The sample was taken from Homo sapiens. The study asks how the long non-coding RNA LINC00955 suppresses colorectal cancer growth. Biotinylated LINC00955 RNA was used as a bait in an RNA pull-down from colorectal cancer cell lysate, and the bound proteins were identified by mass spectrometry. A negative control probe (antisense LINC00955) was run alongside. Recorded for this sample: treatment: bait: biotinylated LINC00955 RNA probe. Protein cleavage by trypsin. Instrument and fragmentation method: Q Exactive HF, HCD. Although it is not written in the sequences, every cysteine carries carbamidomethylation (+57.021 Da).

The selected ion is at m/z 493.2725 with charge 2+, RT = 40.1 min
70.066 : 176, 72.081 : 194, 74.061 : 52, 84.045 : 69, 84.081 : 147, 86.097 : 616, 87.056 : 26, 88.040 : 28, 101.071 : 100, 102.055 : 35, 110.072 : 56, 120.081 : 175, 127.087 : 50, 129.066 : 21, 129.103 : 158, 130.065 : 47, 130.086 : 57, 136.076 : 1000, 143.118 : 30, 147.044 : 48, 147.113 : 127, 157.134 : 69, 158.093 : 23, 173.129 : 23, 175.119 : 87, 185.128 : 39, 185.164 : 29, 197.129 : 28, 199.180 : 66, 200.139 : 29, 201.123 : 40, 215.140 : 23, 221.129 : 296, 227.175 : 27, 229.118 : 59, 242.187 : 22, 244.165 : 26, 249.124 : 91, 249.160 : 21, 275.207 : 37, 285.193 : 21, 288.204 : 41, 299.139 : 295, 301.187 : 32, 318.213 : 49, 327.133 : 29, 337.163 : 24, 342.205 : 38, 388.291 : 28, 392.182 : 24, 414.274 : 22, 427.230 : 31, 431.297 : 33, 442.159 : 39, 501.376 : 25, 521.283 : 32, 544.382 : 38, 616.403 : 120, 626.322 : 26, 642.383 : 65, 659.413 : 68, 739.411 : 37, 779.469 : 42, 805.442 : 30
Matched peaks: {"y1 +K": 147.11, "y2 +K(carb)": 318.21, "y3 +L": 431.30, "y4 +I": 544.38, "y5 +D": 659.41, "b2 +YY": 327.13, "b3 +D": 442.16, "y1-H2O": 129.10, "y1-NH3": 130.09, "y2-NH3": 301.19, "y3-NH3": 414.27, "y5-NH3": 642.38, "y6-NH3": 805.44, "a2": 299.14, "int(IL-CO)": 199.18, "int(DI-CO)": 201.12, "int(IL)": 227.18, "int(DI)": 229.12, "int(LK(carb))": 285.19, "int(YDI)": 392.18, "imm(K-NH3)": 84.08, "imm(L/I)": 86.10, "imm(D)": 88.04, "imm(Y)": 136.08}
Likeliest peptide: YYDILK(carb)K
Probability correct: 0.75
Alternative assignments: -